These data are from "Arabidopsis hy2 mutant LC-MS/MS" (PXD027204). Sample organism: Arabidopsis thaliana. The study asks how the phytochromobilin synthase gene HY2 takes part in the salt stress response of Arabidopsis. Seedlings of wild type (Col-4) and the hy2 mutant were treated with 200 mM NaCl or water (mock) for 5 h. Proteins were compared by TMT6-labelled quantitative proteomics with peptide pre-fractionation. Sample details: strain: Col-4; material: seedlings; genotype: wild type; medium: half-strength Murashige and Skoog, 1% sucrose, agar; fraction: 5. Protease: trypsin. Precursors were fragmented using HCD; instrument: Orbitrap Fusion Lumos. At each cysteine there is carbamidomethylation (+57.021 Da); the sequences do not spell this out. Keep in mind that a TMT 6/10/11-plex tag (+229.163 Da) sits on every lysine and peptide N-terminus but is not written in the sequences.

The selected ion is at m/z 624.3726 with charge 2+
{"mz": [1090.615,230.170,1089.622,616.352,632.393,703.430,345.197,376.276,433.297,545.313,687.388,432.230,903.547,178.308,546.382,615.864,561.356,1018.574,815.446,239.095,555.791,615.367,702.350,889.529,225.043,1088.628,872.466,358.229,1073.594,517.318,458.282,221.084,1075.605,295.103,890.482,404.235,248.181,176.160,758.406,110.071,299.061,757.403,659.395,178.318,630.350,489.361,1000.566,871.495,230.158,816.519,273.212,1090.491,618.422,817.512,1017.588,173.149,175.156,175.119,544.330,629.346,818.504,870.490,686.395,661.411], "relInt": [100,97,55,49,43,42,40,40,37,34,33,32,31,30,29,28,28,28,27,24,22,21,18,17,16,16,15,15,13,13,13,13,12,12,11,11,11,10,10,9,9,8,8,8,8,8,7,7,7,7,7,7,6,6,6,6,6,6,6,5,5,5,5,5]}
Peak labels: 376.276: y1+ +K; 433.297: y2+ +G; 561.356: y3+ +Q; 632.393: y4+ +A; 703.430: y5+ +A; 816.519: y6+ +L; 903.547: y7+ +S; 345.197: b1+ +D; 432.230: b2+ +S; 545.313: b3+ +L; 616.352: b4+ +A; 687.388: b5+ +A; 815.446: b6+ +Q; 872.466: b7+ +G; 544.330: y3-NH3+; 404.235: a2+; 517.318: a3+; 659.395: a5+; 615.367: precursor-H2O++; 615.864: precursor-NH3++; 230.170: tag ion
What it could be:
1. DSLAAQGK 0.99
PTMs: only the fixed ones
Formula: C48[13C]8H96N12[15N]2O17
Calculated mass: 1246.7287 Da
Bond coverage: 7 of 7
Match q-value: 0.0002
Neutral mass: 1246.731 Da
Order not shown by the fragments: none